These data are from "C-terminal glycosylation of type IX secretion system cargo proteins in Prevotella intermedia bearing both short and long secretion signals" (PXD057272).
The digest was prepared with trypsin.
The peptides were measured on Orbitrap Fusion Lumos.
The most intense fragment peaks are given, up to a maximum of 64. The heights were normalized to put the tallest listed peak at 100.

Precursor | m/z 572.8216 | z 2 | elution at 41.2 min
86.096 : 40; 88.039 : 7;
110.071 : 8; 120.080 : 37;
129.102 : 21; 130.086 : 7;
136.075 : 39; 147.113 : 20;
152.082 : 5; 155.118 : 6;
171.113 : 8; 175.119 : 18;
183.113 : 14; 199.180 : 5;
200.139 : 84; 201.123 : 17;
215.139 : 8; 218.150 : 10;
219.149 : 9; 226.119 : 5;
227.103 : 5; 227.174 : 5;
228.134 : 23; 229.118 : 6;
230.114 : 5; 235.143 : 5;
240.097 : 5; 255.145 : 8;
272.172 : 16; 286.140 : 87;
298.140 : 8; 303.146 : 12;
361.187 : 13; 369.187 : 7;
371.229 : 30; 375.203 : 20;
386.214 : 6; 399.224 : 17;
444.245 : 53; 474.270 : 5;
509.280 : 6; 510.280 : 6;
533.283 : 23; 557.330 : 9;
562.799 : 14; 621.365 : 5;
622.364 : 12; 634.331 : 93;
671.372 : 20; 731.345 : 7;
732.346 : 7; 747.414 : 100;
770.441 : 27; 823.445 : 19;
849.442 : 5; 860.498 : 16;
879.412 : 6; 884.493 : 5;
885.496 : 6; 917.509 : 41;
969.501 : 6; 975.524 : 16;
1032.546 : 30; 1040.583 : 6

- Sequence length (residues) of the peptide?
  It has 10 residues.

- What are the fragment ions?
  147.113 (y1); 218.150 (y2); 444.245 (y4); 557.330 (y5); 671.372 (y6); 770.441 (y7); 917.509 (y8); 228.134 (b2); 375.203 (b3); 474.270 (b4); 129.102 (y1-H2O); 130.086 (y1-NH3); 201.123 (y2-NH3); 200.139 (a2); 298.140 (int(PEA)); 361.187 (int(FVN)); 86.096 (immonium L/I); 120.080 (immonium F)

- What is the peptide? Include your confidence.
  NLFVNLPEAK, almost certain, 99%
Probably mixed in: LGDIITFNPR, 2+, precursor 573.32. Ions: 171.113 (b2); 175.119 (y1); 272.172 (y2); 286.140 (b3); 386.214 (y3); 399.224 (b4); 533.283 (y4); 634.331 (y5); 747.414 (y6); 860.498 (y7); 975.524 (y8); 1032.546 (y9)